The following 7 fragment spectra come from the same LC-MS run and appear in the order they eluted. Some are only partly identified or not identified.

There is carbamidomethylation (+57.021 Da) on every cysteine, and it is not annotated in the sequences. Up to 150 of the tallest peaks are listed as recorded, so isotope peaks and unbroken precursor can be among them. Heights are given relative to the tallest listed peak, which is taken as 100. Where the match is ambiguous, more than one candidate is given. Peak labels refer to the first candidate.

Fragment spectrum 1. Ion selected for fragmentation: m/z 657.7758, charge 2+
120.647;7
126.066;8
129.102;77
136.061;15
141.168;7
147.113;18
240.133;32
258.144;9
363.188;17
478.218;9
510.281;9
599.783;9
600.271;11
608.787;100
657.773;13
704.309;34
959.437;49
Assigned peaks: 129.102 (y1-H2O), 147.113 (y1), 240.133 (b2-H2O), 258.144 (b2), 363.188 (y3), 478.218 (y4), 608.787 (precursor-H3PO4^2), 657.773 (precursor^2), 704.309 (y6), 959.437 (y9-H3PO4)
Rank 1: KESVS[Phospho]PEDSEK
Estimated probability: 80%
Other candidates: KES[Phospho]VSPEDSEK (confidence 20%)
Localization is not certain.

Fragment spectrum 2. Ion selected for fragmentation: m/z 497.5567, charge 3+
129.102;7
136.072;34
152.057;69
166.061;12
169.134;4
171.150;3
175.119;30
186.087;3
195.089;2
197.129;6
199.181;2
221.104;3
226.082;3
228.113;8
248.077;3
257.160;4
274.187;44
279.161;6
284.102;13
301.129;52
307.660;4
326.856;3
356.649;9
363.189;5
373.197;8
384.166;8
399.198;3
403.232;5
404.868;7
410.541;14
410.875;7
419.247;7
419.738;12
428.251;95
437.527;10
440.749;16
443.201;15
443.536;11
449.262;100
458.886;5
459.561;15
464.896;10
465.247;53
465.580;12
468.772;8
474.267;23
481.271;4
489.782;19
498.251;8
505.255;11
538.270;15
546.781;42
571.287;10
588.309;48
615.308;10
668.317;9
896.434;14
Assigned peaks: 175.119 (y1), 257.160 (y2-NH3), 274.187 (y2), 301.129 (b2), 363.189 (y6^2), 384.166 (b3-H3PO4), 403.232 (y3), 443.201 (y11^3), 443.536 (y11^3 13C), 464.896 (precursor-H3PO4^3), 474.267 (y4), 546.781 (y10-H3PO4^2), 571.287 (y5-NH3), 588.309 (y5), 615.308 (y11-H3PO4^2), 668.317 (b6-H3PO4), 896.434 (y8)
Rank 1: YHT[Phospho]INGHNAEVR
Estimated probability: 99%

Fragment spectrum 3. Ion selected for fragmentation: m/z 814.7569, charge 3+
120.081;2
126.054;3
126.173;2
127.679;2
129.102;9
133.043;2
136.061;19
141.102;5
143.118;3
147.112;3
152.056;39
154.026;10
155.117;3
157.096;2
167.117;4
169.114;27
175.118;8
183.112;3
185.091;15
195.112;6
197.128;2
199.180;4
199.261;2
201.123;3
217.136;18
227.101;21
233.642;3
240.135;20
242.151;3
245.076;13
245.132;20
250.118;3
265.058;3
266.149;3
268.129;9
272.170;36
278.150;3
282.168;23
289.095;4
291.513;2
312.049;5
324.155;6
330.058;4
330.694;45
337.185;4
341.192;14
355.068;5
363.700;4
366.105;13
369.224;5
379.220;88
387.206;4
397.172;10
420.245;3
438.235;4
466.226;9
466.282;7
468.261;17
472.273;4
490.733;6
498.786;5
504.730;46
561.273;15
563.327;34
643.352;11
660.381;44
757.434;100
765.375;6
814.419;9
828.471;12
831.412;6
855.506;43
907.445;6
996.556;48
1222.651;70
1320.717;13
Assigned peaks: 157.096 (a2), 167.117 (internal PP-CO), 175.118 (y1), 185.091 (b2), 195.112 (internal PP), 197.128 (internal VP), 227.101 (internal PE), 233.642 (y4^2), 240.135 (internal PAA), 266.149 (internal APP), 268.129 (b3-H3PO4), 272.170 (y2), 282.168 (y5^2), 324.155 (internal PEP), 330.694 (y6^2), 337.185 (internal PAAP), 366.105 (b3), 369.224 (y3), 379.220 (y7^2), 466.226 (internal PEPAA), 498.786 (y10^2), 504.730 (b9^2), 561.273 (b10^2), 563.327 (y5), 643.352 (y6-NH3), 660.381 (y6), 757.434 (y7), 828.471 (y8), 996.556 (y10), 1222.651 (y12)
Rank 1: SPT[Phospho]PPPTLHLVPEPAAPPPPPPR
Estimated probability: 55%
Other candidates: S[Phospho]PTPPPTLHLVPEPAAPPPPPPR (confidence 40%)
Localization is not certain.

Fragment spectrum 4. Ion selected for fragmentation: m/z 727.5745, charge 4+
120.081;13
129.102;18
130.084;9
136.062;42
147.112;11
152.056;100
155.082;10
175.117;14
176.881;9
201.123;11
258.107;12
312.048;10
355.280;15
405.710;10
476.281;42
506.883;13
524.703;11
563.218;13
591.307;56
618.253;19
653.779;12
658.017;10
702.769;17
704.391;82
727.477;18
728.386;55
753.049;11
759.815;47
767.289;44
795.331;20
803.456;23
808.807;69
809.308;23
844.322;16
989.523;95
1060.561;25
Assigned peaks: 175.117 (y1), 258.107 (internal AGE), 476.281 (y4), 591.307 (y5), 618.253 (b11-H3PO4^2), 653.779 (b12-H3PO4^2), 702.769 (b12^2), 704.391 (y6), 767.289 (b13^2), 803.456 (y7), 808.807 (b14-H2O^2), 809.308 (b14-H2O^2 13C), 844.322 (b15-H2O^2), 989.523 (y9), 1060.561 (y10)
Rank 1: HMLTHTDS[Phospho]QSDAETAAAAGEVLDLTSR
Estimated probability: 30%
Other candidates: HMLTHTDSQS[Phospho]DAETAAAAGEVLDLTSR (confidence 25%); HMLTHT[Phospho]DSQSDAETAAAAGEVLDLTSR (confidence 15%); HMLT[Phospho]HTDSQSDAETAAAAGEVLDLTSR (confidence 15%)
Localization is not certain.

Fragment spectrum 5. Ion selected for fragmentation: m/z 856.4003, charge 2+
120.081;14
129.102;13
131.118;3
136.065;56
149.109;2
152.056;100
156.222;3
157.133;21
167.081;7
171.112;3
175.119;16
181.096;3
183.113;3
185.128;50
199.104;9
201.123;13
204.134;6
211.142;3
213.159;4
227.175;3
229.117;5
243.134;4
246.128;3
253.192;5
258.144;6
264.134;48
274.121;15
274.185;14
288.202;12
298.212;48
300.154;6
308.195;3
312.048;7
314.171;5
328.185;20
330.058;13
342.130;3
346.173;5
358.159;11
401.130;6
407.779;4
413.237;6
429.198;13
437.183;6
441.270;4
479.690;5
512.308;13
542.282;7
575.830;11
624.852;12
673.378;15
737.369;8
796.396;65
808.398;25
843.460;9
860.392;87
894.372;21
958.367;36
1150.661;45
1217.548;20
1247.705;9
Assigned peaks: 157.133 (a2), 175.119 (y1), 185.128 (b2), 274.185 (y2), 298.212 (b3), 328.185 (internal LVD), 358.159 (internal DLE), 441.270 (internal ILVD), 479.690 (y8^2), 512.308 (b5), 860.392 (y8-H3PO4), 894.372 (y8-CH4SO), 958.367 (y8), 1217.548 (y11-H3PO4)
Rank 1: AILVDLEPGTM[Oxidation]DS[Phospho]VR
Estimated probability: 85%
Other candidates: AILVDLEPGT[Phospho]M[Oxidation]DSVR (confidence 15%)
Localization is not certain.

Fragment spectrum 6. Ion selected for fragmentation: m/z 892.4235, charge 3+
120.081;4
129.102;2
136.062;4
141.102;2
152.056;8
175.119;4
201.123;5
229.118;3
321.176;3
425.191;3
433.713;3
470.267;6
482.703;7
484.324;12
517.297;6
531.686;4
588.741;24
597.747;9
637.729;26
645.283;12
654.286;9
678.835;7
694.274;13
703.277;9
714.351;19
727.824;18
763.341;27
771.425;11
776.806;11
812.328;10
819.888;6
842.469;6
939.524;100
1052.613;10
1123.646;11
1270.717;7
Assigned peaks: 120.081 (F immonium), 175.119 (y1), 425.191 (b8-H3PO4^2), 470.267 (y9^2), 482.703 (b9-H3PO4^2), 484.324 (y4), 531.686 (b9^2), 597.747 (b11-H3PO4^2), 637.729 (b11-H2O^2), 654.286 (b12-H3PO4^2), 694.274 (b12-H2O^2), 703.277 (b12^2), 727.824 (b13-H3PO4^2), 763.341 (b14-H3PO4^2), 771.425 (y7), 776.806 (b13^2), 812.328 (b14^2), 819.888 (b15-H3PO4^2), 842.469 (y8), 939.524 (y9), 1052.613 (y10), 1123.646 (y11), 1270.717 (y12)
Rank 1: RRGS[Phospho]S[Phospho]GSVDETLFALPAASEPVIR
Estimated probability: 30%
Other candidates: RRGS[Phospho]SGS[Phospho]VDETLFALPAASEPVIR (confidence 30%); RRGSS[Phospho]GS[Phospho]VDETLFALPAASEPVIR (confidence 25%)
Localization is not certain.

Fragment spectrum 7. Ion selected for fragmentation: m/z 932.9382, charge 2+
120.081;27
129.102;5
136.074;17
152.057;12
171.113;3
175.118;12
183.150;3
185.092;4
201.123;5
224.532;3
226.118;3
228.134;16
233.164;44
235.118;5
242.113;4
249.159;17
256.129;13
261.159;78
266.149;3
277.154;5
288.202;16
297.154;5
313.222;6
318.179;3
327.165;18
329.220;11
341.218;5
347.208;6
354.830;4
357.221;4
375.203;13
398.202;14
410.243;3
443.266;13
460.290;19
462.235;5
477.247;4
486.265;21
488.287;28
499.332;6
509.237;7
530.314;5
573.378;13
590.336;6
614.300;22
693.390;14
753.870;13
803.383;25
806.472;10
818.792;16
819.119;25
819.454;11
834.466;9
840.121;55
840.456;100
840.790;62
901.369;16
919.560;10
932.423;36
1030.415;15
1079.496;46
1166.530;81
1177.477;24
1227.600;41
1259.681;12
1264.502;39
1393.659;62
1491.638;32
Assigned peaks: 120.081 (F immonium), 171.113 (internal IG), 175.118 (y1), 201.123 (internal LS), 228.134 (internal IGG), 233.164 (a2), 261.159 (b2), 288.202 (y2), 318.179 (internal FIG), 341.218 (internal IGGL), 357.221 (y3-H3PO4), 375.203 (internal FIGG), 460.290 (a5), 486.265 (y4-H3PO4), 488.287 (b5), 753.870 (y14-H3PO4^2), 803.383 (y7-H3PO4), 901.369 (y7), 1030.415 (y8), 1079.496 (y9-H3PO4), 1166.530 (y10-H3PO4), 1177.477 (y9), 1264.502 (y10), 1393.659 (y13-H3PO4), 1491.638 (y13)
Rank 1: LFIGGLSFETTDES[Phospho]LR
Estimated probability: 95%

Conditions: The sample was prepared from Homo sapiens. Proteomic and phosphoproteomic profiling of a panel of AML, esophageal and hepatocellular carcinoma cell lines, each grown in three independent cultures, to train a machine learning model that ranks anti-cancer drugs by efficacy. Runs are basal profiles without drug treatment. Recorded for this sample: material: cancer cell line. Cleaved with trypsin. Which instrument? Q Exactive Plus.